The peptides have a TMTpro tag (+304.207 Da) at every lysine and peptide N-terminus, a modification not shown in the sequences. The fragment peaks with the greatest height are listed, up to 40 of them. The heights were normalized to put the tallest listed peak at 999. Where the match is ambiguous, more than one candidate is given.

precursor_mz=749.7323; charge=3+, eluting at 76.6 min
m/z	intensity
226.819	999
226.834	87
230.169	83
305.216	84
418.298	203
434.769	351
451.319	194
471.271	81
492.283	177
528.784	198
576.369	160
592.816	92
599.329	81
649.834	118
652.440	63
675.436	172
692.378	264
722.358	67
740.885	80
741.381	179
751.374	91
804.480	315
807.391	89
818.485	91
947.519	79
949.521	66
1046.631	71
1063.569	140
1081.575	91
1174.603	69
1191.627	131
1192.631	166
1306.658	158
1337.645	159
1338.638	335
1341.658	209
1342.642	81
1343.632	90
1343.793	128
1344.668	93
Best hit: ISAVEHDQNMAFIQALR
Estimated probability: 0.99
Molecular formula: C92[13C]7H160N26[15N]2O29S; Calculated monoisotopic mass: 2246.1802 Da; Error: -2.3 ppm; Backbone bonds with an ion: 9 of 16; Observed mass: 2246.175 Da; Stretches of unproven order: S2-A3, A11-R17
Peak assignments: 818.49 is y7+, 949.52 is y8+, 1063.57 is y9+, 1191.63 is y10+, 1306.66 is y11+, 722.36 is y12++, 418.30 is b1+, 576.37 is b3+, 675.44 is b4+, 804.48 is b5+, 471.27 is b6++, 528.78 is b7++, 592.82 is b8++, 649.83 is b9++, 1174.60 is y10-NH3+, 305.22 is whole tag, 1192.63 is y10+ isotope

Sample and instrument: Protease for the digest: trypsin. Acquired on Orbitrap Fusion Lumos.